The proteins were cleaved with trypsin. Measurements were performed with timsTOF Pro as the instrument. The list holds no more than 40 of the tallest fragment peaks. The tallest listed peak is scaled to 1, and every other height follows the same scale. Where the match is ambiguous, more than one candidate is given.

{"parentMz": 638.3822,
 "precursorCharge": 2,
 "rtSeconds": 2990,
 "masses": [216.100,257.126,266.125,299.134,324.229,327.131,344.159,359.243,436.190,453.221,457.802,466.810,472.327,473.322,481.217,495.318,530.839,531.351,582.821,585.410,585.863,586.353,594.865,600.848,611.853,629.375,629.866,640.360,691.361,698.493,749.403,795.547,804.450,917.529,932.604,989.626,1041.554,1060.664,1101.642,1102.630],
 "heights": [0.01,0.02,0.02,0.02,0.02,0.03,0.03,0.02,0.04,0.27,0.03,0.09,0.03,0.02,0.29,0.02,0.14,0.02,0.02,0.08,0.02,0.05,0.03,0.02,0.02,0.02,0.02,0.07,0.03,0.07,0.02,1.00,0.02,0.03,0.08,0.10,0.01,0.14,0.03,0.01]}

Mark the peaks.
y3 = 359.243; y4 = 472.327; y5 = 585.410; y6 = 698.493; y7 = 795.547; y8 = 932.604; y8^2+ = 466.810; y9 = 989.626; y9^2+ = 495.318; y10 = 1060.664; y10^2+ = 530.839; y11^2+ = 594.865; b2 = 216.100; b4 = 344.159; b5 = 481.217; b7 = 691.361; b8 = 804.450; b9 = 917.529; b11 = 1101.642; y11-17^2+ = 586.353; b4-17 = 327.131; a5 = 453.221; prec-18^2+ = 629.375; prec-17^2+ = 629.866; internal QAG = 257.126; internal AGH = 266.125; internal PLL = 324.229

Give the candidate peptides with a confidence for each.
1. SQAGHPLLLIAR	probable
2. SQAGHPLLLLAR	outside chance

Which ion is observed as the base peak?
Peak m/z 795.547 -> y7: the last 7 residues (PLLLIAR), charge 1+.

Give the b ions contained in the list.
b2, b4, b5, b7, b8, b9 and b11.

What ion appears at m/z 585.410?
The peak at m/z 585.410 belongs to y5, i.e. the last 5 residues (LLIAR), charge 1+.